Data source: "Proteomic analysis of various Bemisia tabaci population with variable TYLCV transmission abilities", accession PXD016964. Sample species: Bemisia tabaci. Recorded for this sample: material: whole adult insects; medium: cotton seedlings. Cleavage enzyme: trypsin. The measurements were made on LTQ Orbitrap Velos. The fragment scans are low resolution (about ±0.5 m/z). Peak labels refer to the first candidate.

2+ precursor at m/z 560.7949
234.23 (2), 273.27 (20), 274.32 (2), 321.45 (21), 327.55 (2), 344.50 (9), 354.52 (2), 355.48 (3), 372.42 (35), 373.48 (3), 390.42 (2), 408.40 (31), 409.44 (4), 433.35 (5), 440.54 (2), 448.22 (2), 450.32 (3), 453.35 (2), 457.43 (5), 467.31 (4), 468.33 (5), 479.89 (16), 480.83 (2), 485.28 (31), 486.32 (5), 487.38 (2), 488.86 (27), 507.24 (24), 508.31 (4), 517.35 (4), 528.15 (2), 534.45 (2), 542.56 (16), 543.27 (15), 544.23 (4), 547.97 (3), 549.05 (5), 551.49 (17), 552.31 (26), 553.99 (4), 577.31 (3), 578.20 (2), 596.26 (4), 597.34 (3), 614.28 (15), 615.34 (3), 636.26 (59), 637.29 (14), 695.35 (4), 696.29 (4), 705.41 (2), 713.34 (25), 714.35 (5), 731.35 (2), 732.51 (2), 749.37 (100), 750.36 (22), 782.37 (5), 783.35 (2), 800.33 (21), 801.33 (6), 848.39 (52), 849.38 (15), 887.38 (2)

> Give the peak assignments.
507.24 y5, 636.26 y6 +E, 749.37 y7 +L, 848.39 y8 +V, 488.86 y9^2+ +Q, 517.35 y10^2+ +G, 273.27 b3 +SGQ, 485.28 b5 +VL, 614.28 b6 +E, 713.34 b7 +V, 800.33 b8 +S, 887.38 b9 +S, 731.35 y7-H2O, 479.89 y9-H2O^2+, 467.31 b5-H2O, 596.26 b6-H2O, 695.35 b7-H2O, 696.29 b7-NH3, 782.37 b8-H2O, 486.32 b5 iso1, 508.31 y5 iso1, 615.34 b6 iso1, 637.29 y6 iso1, 714.35 b7 iso1, 750.36 y7 iso1, 801.33 b8 iso1, 849.38 y8 iso1

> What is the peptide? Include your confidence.
SGQVLEVSSSK (almost certain, 99%)

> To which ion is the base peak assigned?
Ion y7 is the peak at m/z 749.37: the last 7 residues (LEVSSSK), charge 1+.

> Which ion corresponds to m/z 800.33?
The ion b8 accounts for m/z 800.33: the first 8 residues (SGQVLEVS), charge 1+.

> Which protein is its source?
Vacuolar proton pump subunit B (BEMITA_LOCUS14145, A0A7S5HG76), residues 68 to 78.